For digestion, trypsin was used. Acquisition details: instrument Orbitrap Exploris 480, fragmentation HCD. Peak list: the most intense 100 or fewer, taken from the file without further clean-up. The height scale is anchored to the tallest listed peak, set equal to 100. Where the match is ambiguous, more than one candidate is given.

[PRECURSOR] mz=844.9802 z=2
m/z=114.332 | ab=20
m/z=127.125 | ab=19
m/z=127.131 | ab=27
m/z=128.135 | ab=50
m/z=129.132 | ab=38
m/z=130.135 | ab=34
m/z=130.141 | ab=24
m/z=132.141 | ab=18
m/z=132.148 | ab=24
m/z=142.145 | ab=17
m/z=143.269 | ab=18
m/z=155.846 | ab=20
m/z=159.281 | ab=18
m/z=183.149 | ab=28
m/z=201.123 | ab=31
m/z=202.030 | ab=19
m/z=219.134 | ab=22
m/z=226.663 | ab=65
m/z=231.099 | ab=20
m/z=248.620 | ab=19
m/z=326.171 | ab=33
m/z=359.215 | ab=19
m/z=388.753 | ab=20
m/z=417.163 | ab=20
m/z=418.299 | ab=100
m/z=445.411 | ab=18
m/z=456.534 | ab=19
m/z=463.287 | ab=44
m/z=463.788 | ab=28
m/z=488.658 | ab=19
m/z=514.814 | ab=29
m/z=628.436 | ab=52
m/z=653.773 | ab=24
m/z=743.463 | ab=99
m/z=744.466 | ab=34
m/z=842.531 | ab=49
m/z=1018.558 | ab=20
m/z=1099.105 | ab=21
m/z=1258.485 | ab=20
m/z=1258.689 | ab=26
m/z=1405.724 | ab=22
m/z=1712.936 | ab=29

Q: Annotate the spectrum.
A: y2 = 219.134 | b1 = 418.299 | b3 = 628.436 | b4 = 743.463 | b5 = 842.531 | b9 = 1258.689 | y2-H2O = 201.123 | internal-PID = 326.171 | internal-TEGE = 417.163 | tag reporter = 127.125 | tag reporter = 127.131 | tag reporter = 128.135 | tag reporter = 129.132 | tag reporter = 130.135 | tag reporter = 130.141 | tag reporter = 132.141 | tag reporter = 132.148 | b4 isotope = 744.466

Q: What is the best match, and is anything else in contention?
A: (tmtpro)-LPIDVTEGEVISL
P(correct): 0.99

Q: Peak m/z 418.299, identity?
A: That's b1 at m/z 418.299, in other words the first residue (L), charge 1+.

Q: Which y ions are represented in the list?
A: y2.

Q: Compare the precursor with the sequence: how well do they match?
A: The m/z should be 844.9857 in theory, so the error is -6.5 ppm.